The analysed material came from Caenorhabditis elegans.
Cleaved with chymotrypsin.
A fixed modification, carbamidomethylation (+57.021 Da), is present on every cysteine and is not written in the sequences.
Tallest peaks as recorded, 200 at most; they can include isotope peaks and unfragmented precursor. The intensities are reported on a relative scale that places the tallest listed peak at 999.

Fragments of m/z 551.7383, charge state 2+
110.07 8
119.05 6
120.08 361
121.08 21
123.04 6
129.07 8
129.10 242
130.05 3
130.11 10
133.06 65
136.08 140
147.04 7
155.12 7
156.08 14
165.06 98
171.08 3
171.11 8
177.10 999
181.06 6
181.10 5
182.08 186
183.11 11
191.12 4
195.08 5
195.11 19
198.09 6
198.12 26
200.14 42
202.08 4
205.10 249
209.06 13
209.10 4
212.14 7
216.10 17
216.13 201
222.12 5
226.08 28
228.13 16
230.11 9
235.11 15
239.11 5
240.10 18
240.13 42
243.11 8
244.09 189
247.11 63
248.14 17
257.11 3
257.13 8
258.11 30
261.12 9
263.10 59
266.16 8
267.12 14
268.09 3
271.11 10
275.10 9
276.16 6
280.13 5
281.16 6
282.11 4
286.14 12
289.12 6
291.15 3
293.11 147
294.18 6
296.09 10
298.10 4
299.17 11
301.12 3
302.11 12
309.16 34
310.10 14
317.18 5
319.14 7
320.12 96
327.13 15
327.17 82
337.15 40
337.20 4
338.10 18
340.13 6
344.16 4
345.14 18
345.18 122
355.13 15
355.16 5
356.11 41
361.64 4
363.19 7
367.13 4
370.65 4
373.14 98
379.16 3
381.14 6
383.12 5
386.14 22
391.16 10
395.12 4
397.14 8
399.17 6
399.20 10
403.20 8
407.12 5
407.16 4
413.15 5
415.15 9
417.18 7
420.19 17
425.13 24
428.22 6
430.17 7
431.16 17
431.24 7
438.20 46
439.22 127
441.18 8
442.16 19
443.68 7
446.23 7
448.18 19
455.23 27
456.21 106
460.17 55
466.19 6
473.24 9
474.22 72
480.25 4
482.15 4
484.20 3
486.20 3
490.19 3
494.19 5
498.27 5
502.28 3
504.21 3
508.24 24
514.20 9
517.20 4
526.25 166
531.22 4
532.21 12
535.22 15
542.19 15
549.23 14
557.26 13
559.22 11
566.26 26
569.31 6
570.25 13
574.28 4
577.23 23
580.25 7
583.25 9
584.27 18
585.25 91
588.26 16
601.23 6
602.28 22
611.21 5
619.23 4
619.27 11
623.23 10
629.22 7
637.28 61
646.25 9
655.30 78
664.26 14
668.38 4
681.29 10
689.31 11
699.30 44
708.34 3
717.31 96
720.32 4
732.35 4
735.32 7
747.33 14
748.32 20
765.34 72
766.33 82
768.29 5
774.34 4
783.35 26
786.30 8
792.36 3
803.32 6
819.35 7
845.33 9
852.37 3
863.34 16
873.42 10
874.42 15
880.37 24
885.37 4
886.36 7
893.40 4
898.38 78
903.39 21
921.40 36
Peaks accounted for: 120.08 (imm F) | 121.08 (imm F 13C) | 136.08 (imm Y) | 177.10 (a2) | 182.08 (y1) | 198.12 (int(SK-H2O)) | 205.10 (b2) | 216.10 (int(DQ-CO)) | 216.13 (int(SK)) | 230.11 (int(QE-CO)) | 235.11 (int(FD-CO)) | 240.10 (int(QE-H2O)) | 244.09 (int(DQ)) | 258.11 (int(QE)) | 263.10 (int(FD)) | 293.11 (y2-H2O) | 302.11 (b3-H2O) | 320.12 (b3) | 327.13 (int(QES-H2O)) | 327.17 (int(ESK-H2O)) | 345.14 (int(QES)) | 345.18 (int(ESK)) | 355.13 (int(DQE-H2O)) | 373.14 (int(DQE)) | 391.16 (int(FDQ)) | 420.19 (a4) | 430.17 (b4-H2O) | 431.16 (b4-NH3) | 439.22 (y3) | 441.18 (y7-NH3++) | 448.18 (b4) | 460.17 (int(DQES)) | 473.24 (int(QESK)) | 474.22 (int(ESKE)) | 508.24 (y4-H2O) | 526.25 (y4) | 549.23 (a5) | 559.22 (b5-H2O) | 577.23 (b5) | 637.28 (y5-H2O) | 646.25 (b6-H2O) | 655.30 (y5) | 664.26 (b6) | 765.34 (y6-H2O) | 766.33 (y6-NH3) | 774.34 (b7-H2O) | 783.35 (y6) | 792.36 (b7) | 880.37 (y7-H2O) | 893.40 (a8) | 898.38 (y7) | 903.39 (b8-H2O) | 921.40 (b8)
Possible sequences:
1. GFDQESKEY | secure
Modifications: none
Theoretical neutral mass: 1101.4615 Da
Precursor error: +0.5 ppm
Backbone bonds with an ion: 7 of 8
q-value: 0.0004
Protein match: Large ribosomal subunit protein uL18 (rpl-5, P49405)
Protein positions: 181-189
Precursor neutral mass: 1101.462 Da